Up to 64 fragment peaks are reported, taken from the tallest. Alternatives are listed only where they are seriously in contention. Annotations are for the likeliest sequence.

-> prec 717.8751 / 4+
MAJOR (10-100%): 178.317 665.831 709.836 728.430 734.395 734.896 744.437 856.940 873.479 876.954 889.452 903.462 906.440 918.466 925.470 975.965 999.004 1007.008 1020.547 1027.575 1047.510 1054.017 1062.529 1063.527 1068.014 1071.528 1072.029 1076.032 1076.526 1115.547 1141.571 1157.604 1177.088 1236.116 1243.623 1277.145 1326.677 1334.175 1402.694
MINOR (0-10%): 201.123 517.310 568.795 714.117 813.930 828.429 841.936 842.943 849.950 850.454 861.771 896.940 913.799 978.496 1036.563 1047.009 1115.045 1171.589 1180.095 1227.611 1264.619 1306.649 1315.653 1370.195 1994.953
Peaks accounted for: 1036.563 = y10 | 849.950 = y17++ | 1243.623 = y24++ | 861.771 = y25+++ | 517.310 = z5 | 744.437 = z8 | 873.479 = z9 | 1020.547 = z10 | 1157.604 = z11 | 734.395 = z14++ | 841.936 = z17++ | 978.496 = z19++ | 1007.008 = z20++ | 1071.528 = z21++ | 1115.045 = z22++ | 1171.589 = z23++ | 889.452 = z26+++ | 918.466 = z27+++ | 1227.611 = b12 | 728.430 = c7 | 1027.575 = c10 | 1402.694 = c14 | 828.429 = c16++ | 856.940 = c17++ | 925.470 = c18++ | 999.004 = c19++ | 1063.527 = c20++ | 1141.571 = c22++ | 1177.088 = c23++ | 1277.145 = c25++ | 1326.677 = c26++ | 1370.195 = c27++ | 913.799 = c27+++ | 201.123 = internal LS | 734.896 = z14++ iso1 | 850.454 = y17++ iso1 | 1072.029 = z21++ iso1 | 1115.547 = z22++ iso1
Shortlist:
1. VSVPQLSEGLC[Carbamidomethyl]GASRPGHFEGVATVVSK: 99%
Molecular formula: C124H202N36O40S; Calculated monoisotopic mass: 2867.4600 Da; Error: +3.9 ppm; Share of listed intensity explained: 59%; Backbone bonds with an ion: 23 of 27; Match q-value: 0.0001; Observed mass: 2867.471 Da

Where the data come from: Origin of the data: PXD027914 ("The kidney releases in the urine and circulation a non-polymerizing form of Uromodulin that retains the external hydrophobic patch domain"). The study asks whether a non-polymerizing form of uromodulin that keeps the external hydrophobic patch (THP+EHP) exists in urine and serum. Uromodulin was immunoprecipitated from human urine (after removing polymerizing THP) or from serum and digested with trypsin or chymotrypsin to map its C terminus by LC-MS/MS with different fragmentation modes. Sample details: organism: Homo sapiens; method: Orbitrap Fusion Lumos, trypsin digest, EThcD. The sample was digested using trypsin. The spectra were recorded with EThcD fragmentation.